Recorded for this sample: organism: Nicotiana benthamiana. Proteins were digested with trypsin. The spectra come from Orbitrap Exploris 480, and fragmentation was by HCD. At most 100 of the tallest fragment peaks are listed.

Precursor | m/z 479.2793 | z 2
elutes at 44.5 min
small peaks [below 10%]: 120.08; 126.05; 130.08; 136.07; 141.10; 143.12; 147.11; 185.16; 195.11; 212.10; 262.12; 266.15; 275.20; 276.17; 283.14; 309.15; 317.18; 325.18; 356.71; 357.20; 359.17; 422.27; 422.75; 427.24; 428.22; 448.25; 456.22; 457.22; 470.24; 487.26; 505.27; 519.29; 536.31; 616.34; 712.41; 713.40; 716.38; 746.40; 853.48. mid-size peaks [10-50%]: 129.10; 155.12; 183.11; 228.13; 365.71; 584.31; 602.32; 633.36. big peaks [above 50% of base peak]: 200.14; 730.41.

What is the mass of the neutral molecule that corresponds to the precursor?
(m/z − 1.00728) × 2 = 956.544 Da.

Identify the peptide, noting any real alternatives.
NLPPNFKK 0.99

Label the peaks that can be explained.
200.14 (a2) | 730.41 (y6) | 365.71 (y6^2) | 633.36 (y5) | 584.31 (int(PPNFK)) | 129.10 (y1-18) | 228.13 (b2) | 147.11 (y1) | 456.22 (int(PPNF)) | 487.26 (int(PNFK)) | 309.15 (int(PPN)) | 359.17 (int(PNF)) | 212.10 (int(PN)) | 120.08 (imm F) | 536.31 (y4) | 130.08 (y1-17) | 317.18 (y5^2) | 357.20 (y6-17^2) | 276.17 (int(FK)) | 275.20 (y2) | 422.27 (y3) | 325.18 (b3) | 616.34 (y5-17) | 519.29 (y4-17) | 262.12 (int(NF)) | 195.11 (int(PP))

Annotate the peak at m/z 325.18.
m/z 325.18 is identified as b3, representing the first 3 residues (NLP), charge 1+.

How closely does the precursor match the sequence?
Expected m/z 479.2795; deviation -0.3 ppm.

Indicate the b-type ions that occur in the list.
b2 and b3.